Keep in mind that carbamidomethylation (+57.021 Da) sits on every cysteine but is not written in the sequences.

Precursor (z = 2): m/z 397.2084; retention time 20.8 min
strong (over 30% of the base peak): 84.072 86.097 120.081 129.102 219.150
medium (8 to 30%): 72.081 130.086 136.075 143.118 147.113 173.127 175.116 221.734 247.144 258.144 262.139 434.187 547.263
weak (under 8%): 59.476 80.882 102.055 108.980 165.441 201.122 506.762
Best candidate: FVLGDDK - 95%
Elemental formula: C36H56N8O12
Monoisotopic mass: 792.4018 Da
Intensity explained: 67%
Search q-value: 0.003
Protein match: PTS system sucrose-specific EIIBCA component (SPD_1664, A0A0H2ZRL6)
Residues: 33-39
Residues the ladder does not order: F1-V2, G4-D5
Ions assigned: 72.081 imm(V); 86.097 imm(L/I); 120.081 imm(F); 129.102 y1-H2O; 130.086 y1-NH3; 147.113 y1; 219.150 a2; 247.144 b2; 262.139 y2; 434.187 y4

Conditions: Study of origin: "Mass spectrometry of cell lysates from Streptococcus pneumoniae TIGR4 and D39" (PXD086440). Organisms in this study: Streptococcus pneumoniae TIGR4 and Streptococcus pneumoniae D39. Sample conditions: strain: TIGR4; genotype: wild type; material: cell lysate; extract: size-exclusion fractions 4-5, >10 kDa, SDS-PAGE band. The proteins had been digested by trypsin. The instrument used was Q Exactive HF.